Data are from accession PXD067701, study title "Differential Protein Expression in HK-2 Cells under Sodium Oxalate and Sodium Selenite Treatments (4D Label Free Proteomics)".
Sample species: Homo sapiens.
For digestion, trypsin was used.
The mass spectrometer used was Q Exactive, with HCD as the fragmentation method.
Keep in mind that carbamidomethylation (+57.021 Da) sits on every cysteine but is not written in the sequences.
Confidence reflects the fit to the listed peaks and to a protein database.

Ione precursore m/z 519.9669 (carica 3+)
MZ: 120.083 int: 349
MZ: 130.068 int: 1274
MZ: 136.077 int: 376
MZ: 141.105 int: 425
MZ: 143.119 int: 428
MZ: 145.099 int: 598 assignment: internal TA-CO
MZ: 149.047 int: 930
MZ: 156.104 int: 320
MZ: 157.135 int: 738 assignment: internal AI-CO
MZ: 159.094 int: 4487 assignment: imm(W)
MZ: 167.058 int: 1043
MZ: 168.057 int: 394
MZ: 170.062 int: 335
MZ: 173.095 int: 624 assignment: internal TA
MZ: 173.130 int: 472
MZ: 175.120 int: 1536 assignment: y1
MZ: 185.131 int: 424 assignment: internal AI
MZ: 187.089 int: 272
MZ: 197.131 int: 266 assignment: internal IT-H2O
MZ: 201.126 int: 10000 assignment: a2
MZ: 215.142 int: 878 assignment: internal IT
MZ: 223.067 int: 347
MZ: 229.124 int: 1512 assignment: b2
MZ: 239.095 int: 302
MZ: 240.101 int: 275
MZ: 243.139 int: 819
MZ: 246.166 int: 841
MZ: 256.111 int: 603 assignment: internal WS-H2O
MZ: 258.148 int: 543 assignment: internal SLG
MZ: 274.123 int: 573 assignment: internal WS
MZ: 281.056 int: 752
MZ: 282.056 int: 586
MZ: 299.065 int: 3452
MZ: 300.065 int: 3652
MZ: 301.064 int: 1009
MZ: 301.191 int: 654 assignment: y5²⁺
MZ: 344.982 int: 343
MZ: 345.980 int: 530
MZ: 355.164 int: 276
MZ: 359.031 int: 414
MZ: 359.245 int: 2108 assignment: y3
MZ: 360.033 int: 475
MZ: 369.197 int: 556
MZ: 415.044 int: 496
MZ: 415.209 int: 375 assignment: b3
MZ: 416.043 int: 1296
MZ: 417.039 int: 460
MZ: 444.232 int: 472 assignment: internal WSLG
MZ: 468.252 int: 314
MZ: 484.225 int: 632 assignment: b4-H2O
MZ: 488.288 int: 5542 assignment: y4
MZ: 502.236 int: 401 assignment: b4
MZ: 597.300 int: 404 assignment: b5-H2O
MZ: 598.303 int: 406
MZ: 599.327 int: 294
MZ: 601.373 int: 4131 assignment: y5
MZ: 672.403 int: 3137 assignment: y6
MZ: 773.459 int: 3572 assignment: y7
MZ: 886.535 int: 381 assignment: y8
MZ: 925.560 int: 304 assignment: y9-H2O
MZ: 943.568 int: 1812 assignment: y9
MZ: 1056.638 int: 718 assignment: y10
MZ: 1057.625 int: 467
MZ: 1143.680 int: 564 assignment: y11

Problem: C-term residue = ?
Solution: R, arginine.

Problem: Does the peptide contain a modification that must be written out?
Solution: Negative.

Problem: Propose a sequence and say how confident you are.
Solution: DIWSLGITAIELAR
Confidence: high, 99%
Competing matches: none

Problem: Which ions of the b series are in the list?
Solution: b2, b3 and b4.

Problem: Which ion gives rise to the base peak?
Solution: At m/z 201.126: a2, corresponding to the first 2 residues (DI), charge 1+, minus CO.

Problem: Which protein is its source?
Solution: Serine/threonine-protein kinase 24 (STK24, Q9Y6E0), residues 213 to 226.

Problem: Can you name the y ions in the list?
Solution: y1, y3, y4, y5, y6, y7, y8, y9, y10 and y11.